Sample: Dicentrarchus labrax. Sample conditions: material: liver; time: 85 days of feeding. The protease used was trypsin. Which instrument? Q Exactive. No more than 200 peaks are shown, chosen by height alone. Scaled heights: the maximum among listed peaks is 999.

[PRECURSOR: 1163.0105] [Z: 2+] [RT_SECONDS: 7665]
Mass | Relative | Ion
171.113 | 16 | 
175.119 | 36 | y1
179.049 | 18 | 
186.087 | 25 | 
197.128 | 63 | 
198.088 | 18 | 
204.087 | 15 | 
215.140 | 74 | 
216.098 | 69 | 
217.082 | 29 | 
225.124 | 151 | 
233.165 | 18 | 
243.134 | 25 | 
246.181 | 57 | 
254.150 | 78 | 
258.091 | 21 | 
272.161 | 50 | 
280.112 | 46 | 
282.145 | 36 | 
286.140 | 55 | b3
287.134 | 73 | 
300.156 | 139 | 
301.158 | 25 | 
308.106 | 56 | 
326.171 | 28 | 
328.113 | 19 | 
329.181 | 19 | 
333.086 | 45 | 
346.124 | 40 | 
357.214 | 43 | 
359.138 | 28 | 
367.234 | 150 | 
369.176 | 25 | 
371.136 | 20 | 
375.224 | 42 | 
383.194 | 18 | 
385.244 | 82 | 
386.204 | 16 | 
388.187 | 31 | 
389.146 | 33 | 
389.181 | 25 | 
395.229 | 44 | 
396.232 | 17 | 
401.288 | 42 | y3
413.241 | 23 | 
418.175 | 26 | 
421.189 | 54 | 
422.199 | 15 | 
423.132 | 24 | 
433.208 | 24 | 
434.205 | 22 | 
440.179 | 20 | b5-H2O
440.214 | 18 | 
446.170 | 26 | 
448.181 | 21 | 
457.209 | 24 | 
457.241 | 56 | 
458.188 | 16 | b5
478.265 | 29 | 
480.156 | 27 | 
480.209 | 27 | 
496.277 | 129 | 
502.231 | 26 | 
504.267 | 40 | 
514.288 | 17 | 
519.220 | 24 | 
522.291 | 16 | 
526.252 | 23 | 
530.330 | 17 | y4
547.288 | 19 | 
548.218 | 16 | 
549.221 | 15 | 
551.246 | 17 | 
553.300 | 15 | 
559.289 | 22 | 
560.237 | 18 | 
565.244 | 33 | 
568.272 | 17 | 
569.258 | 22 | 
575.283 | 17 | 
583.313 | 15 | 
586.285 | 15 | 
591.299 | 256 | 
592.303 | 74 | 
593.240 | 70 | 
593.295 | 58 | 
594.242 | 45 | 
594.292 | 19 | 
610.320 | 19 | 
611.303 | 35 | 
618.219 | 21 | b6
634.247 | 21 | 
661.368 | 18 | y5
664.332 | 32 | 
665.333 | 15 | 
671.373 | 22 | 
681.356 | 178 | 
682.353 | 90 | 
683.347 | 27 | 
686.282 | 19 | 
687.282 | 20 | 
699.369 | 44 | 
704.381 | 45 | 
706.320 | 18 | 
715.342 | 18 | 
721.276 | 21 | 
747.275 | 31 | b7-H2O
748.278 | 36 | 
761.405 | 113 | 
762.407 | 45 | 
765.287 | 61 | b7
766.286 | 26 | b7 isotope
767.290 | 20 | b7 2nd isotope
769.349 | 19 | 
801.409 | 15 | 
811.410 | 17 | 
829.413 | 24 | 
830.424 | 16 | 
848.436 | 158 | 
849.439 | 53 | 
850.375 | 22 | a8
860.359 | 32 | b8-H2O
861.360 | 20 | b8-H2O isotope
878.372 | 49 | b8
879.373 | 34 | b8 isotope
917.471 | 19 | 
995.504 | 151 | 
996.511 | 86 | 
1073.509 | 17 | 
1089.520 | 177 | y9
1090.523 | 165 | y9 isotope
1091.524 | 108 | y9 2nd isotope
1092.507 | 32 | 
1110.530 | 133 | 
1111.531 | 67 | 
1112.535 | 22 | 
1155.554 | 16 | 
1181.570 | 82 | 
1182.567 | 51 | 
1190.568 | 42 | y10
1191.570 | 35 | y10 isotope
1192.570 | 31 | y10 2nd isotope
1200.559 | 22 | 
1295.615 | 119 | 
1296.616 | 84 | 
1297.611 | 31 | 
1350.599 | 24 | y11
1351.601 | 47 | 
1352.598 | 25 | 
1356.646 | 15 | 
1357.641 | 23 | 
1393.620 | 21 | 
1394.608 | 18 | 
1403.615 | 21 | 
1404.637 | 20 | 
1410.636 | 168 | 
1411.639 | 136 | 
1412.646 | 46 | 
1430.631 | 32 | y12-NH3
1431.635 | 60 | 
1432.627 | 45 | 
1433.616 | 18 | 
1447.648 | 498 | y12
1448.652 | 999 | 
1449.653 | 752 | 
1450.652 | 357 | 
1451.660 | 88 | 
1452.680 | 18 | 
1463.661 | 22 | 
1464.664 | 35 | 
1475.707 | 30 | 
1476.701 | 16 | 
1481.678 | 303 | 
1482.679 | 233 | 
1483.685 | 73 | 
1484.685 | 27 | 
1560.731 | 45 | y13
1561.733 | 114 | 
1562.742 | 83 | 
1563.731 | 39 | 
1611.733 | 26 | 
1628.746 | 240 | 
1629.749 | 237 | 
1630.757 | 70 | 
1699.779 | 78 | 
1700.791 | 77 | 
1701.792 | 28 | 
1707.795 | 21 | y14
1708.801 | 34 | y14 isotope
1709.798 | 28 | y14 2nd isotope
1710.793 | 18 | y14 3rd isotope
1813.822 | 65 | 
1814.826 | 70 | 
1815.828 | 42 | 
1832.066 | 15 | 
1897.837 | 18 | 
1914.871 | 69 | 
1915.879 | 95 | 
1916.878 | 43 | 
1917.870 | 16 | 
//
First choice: GDLGDC(cam)FLPC(cam)TPNGC(cam)MELIR [0.90]
Molecular formula: C96H153N27O32S4 | Monoisotopic mass: 2324.0058 Da | Mass error: +0.3 ppm | Share of listed intensity explained: 15% | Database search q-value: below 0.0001 | Observed mass: 2324.006 Da | Order not shown by the fragments: G1-L3, G4-D5, P12-C15